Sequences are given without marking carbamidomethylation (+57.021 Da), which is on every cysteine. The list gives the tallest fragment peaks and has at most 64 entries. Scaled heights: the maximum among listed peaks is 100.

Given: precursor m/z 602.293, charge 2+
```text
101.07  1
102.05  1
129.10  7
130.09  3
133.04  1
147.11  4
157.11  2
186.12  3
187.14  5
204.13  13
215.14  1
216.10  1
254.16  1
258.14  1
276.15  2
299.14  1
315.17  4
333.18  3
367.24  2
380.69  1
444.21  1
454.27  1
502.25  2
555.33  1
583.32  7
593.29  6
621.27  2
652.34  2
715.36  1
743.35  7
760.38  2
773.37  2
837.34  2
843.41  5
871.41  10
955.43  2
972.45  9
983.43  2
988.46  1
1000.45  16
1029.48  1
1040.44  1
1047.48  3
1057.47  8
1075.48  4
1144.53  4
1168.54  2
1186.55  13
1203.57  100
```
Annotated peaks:
* 101.07 = imm(Q)
* 102.05 = imm(E)
* 129.10 = y1-H2O
* 130.09 = y1-NH3
* 133.04 = imm(C(cam))
* 147.11 = y1
* 186.12 = y2-H2O
* 204.13 = y2
* 254.16 = b2
* 315.17 = y3-H2O
* 333.18 = y3
* 367.24 = b3
* 444.21 = y4-NH3
* 454.27 = b4
* 555.33 = a5
* 583.32 = b5
* 593.29 = parent-H2O²⁺
* 621.27 = y5
* 743.35 = b6
* 837.34 = y7
* 843.41 = a7
* 871.41 = b7
* 972.45 = a8
* 983.43 = b8-NH3
* 1000.45 = b8
* 1040.44 = b9-NH3
* 1047.48 = y9
* 1057.47 = b9
* 1203.57 = parent
Suggested sequence: RPLSECQEGK
Conf.: 0.99
Modifications: only the fixed ones
Molecular formula: C48H82N16O18S
Calculated monoisotopic mass: 1202.5714 Da
Intensity explained: 81%
Backbone bonds with an ion: 9 of 9
Neutral mass: 1202.571 Da
Order not shown by the fragments: none

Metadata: Peptides were produced with trypsin as the protease. The instrument was Orbitrap Fusion Lumos.